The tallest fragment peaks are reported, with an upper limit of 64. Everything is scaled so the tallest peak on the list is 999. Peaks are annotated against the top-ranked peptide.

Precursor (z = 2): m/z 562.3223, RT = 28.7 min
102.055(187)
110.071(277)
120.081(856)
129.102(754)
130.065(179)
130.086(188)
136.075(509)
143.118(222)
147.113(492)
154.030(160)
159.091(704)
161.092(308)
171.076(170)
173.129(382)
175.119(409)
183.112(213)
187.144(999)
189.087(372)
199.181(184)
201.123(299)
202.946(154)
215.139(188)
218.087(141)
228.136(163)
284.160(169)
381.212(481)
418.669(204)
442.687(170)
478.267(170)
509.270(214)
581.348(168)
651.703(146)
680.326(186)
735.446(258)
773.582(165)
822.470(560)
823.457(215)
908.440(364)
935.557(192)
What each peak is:
mz,ion
147.113,y1 +K
381.212,y3 +SF
509.270,y4 +Q
735.446,y6 +LI
822.470,y7 +S
935.557,y8 +L
189.087,b2 +TS
129.102,y1-H2O
130.086,y1-NH3
171.076,b2-H2O
284.160,b3-H2O
161.092,a2
120.081,F immonium
Peptide matches:
1) TSLSLIQSFK, 99%
Formula: C51H86N12O16 | Theoretical neutral mass: 1122.6285 Da | Intensity explained: 41% | Protein: SEC63 domain-containing protein (H312_02576, A0A059EZ59) | Residues: 145-154 | Order not shown by the fragments: T1-S2, S8-F9

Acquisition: The sample was obtained from Anncaliia algerae. The sample: material: purified polar tubes from germinated spores; extract: total extract: 2.5% SDS with 100 mM DTT. Proteins were proteolysed with trypsin. How were the spectra acquired? On Q Exactive HF, using HCD.